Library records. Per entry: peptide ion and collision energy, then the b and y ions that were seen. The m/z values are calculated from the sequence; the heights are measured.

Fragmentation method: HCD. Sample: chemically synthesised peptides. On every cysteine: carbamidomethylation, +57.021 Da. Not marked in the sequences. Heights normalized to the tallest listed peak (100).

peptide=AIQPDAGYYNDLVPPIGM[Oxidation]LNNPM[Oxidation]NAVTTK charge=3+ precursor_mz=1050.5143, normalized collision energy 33
147.113[42%] <y1> / 185.128[20%] <b2>
248.160[35%] <y2> / 313.187[19%] <b3>
349.208[60%] <y3> / 448.277[14%] <y4>
816.389[17%] <b8> / 865.434[100%] <y16(2+)>
877.445[20%] <y8> / 1105.531[16%] <y10>
1208.522[16%] <b11> / 1422.672[13%] <y13>
1729.861[11%] <y16>

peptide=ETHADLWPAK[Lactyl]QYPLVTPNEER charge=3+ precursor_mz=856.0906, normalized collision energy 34
175.119[50%] <y1> / 304.162[11%] <y2>
368.156[5%] <b3> / 439.194[6%] <b4>
554.221[13%] <b5> / 609.312[5%] <y10(2+)>
644.300[22%] <y5> / 667.305[24%] <b6>
745.348[21%] <y6> / 844.416[25%] <y7>
853.384[34%] <b7> / 950.484[6%] <y15(2+)>
957.500[10%] <y8> / 1010.512[7%] <b17(2+)>
1021.474[6%] <b9> / 1054.553[100%] <y9>
1217.616[15%] <y10> / 1345.675[7%] <y11>
1349.648[10%] <b11> / 1899.960[5%] <y15>

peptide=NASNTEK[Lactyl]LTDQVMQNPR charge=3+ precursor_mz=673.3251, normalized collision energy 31
175.119[100%] <y1> / 186.087[30%] <b2>
257.640[5%] <y4(2+)> / 272.172[26%] <y2>
273.119[2%] <b3> / 323.160[3%] <y5(2+)>
386.215[7%] <y3> / 488.210[3%] <b5>
514.273[17%] <y4> / 516.254[7%] <b9(2+)>
645.314[45%] <y5> / 701.361[6%] <y11(2+)>
744.382[28%] <y6> / 752.851[7%] <b13(2+)>
816.406[4%] <y13(2+)> / 872.441[10%] <y7>
873.428[17%] <y14(2+)> / 873.902[6%] <b15(2+)>
916.944[28%] <y15(2+)> / 930.453[3%] <b8>
952.463[3%] <y16(2+)> / 987.468[6%] <y8>
1031.500[1%] <b9> / 1088.515[18%] <y9>
1201.599[6%] <y10>

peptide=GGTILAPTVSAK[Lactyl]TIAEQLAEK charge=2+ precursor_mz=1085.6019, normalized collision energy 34
147.113[10%] <y1> / 216.098[22%] <b3>
276.155[6%] <y2> / 329.182[46%] <b4>
347.193[15%] <y3> / 442.266[18%] <b5>
460.277[15%] <y4> / 513.303[9%] <b6>
588.335[17%] <y5> / 717.378[16%] <y6>
788.415[39%] <y7> / 829.454[12%] <y15(2+)>
901.499[17%] <y8> / 968.541[12%] <b11>
1002.547[27%] <y9> / 1202.663[21%] <y10>
1273.700[19%] <y11> / 1360.732[44%] <y12>
1459.800[10%] <y13> / 1560.848[9%] <y14>
1657.901[100%] <y15> / 1728.938[24%] <y16>

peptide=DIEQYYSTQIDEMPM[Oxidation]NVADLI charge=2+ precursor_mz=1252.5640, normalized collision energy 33
229.118[89%] <b2> / 245.186[27%] <y2>
358.161[100%] <b3> / 486.219[97%] <b4>
649.283[95%] <b5> / 812.346[33%] <b6>
888.450[58%] <y8>

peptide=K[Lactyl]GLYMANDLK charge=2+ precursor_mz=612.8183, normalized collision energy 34
147.113[31%] <y1> / 258.145[68%] <b2>
260.197[31%] <y2> / 371.229[100%] <b3>
375.224[8%] <y3> / 489.267[23%] <y4>
534.292[9%] <b4> / 560.304[38%] <y5>
691.344[53%] <y6> / 736.370[3%] <b6>
854.408[67%] <y7> / 965.440[4%] <b8>
967.492[30%] <y8> / 1024.513[54%] <y9>

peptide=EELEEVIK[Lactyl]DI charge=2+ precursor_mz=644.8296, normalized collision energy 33
132.102[46%] <y1> / 247.129[100%] <y2>
259.092[95%] <b2> / 372.177[74%] <b3>
447.245[62%] <y3> / 501.219[33%] <b4>
580.308[53%] <y9(2+)> / 630.262[57%] <b5>
729.330[50%] <b6> / 842.414[29%] <b7>